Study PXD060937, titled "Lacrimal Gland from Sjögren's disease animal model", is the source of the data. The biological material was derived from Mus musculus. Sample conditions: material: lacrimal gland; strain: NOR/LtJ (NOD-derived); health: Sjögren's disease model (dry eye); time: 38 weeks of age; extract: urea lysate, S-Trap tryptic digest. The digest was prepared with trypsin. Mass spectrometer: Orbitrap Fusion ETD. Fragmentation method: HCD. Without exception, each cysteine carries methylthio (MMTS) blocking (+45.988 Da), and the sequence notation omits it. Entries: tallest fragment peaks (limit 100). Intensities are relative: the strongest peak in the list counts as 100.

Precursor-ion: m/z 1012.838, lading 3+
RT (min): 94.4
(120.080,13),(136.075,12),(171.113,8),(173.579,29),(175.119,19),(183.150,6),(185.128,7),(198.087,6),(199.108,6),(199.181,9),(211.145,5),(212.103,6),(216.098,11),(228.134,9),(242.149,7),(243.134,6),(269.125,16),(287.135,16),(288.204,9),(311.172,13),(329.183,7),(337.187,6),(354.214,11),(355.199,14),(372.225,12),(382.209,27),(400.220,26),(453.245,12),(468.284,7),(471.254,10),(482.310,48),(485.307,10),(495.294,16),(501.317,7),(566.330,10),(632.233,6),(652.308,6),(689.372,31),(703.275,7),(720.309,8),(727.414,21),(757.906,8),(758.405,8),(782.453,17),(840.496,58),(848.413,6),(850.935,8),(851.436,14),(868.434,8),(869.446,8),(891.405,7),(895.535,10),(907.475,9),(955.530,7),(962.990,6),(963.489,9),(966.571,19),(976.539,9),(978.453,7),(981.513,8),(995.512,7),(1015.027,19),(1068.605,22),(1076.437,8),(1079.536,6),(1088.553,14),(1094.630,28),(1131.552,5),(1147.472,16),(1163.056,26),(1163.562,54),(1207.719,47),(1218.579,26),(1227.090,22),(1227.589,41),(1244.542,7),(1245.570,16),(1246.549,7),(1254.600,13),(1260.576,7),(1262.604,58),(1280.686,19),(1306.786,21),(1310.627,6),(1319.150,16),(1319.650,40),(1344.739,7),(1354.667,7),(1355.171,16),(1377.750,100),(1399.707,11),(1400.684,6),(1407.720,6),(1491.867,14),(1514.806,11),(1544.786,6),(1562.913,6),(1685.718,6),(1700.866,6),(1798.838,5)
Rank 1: LGGTALAQCFSQLGEHPPDLDLPENLVR (prob. 99%)
Calculated mass: 3035.4845 Da
Cleavages seen: 20 of 27
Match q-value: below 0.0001
Species: Mus musculus
Precursor neutral mass: 3035.492 Da
Order not shown by the fragments: L1-G2, S11-Q12, G14-E15, P18-D19, P23-E24, N25-V27
Marked peaks: imm(F) (120.080) | b2 (171.113) | y1 (175.119) | int LP-CO (183.150) | int AL (185.128) | int SQ-H2O (198.087) | int LP (211.145) | int SQ (216.098) | b3 (228.134) | int QL (242.149) | int GGTA (287.135) | b4-H2O (311.172) | b4 (329.183) | y6-H2O++ (355.199) | a5 (372.225) | b5-H2O (382.209) | b5 (400.220) | b6-H2O (495.294) | y4 (501.317) | b7-H2O (566.330) | y12++ (689.372) | y6 (727.414) | y13++ (757.906) | y13++ isotope (758.405) | y7 (840.496) | y15++ (850.935) | y15++ isotope (851.436) | y16++ (907.475) | y8 (955.530) | y17-NH3++ (962.990) | y17-NH3++ isotope (963.489) | y18++ (1015.027) | y9 (1068.605) | y19-H2O++ (1079.536) | y19++ (1088.553) | y20++ (1163.056) | y20++ isotope (1163.562) | y21-NH3++ (1218.579) | y21++ (1227.090) | y21++ isotope (1227.589) | y22++ (1262.604) | y11 (1280.686) | y23-NH3++ (1310.627) | y23++ (1319.150) | y23++ isotope (1319.650) | y24++ (1354.667) | y24++ isotope (1355.171) | y12 (1377.750) | y13 (1514.806) | y15 (1700.866)